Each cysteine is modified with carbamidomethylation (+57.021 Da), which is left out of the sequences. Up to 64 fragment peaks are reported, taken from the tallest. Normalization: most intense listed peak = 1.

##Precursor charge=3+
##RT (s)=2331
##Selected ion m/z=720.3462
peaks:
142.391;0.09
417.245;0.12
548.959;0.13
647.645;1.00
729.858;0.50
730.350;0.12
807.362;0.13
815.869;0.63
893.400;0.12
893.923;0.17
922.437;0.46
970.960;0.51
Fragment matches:
647.645	y19^3
815.869	y15^2
970.960	y19^2
729.858	y13^2
922.437	y18^2
893.923	y17^2
807.362	y15-NH3^2
First choice: FAPGGVGDSGPGEEQRESRAR, probability 90%
PTMs: none
Formula: C88H139N31O33
Monoisotopic mass: 2158.0152 Da
Explained intensity: 86%
Bond coverage: 5 of 20
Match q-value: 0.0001
Protein: Sestrin-2 (SESN2, P58004)
Species: Homo sapiens
Neutral mass: 2158.017 Da

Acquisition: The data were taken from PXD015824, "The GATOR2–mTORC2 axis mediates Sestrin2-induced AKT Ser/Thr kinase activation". Taxonomy: Homo sapiens. Sample details: strain: HepG2; material: cell lysate; extract: anti-Flag pull-down; time: 24 h after adenovirus. Proteolysis: trypsin. The spectra come from Orbitrap Fusion, and fragmentation was by HCD.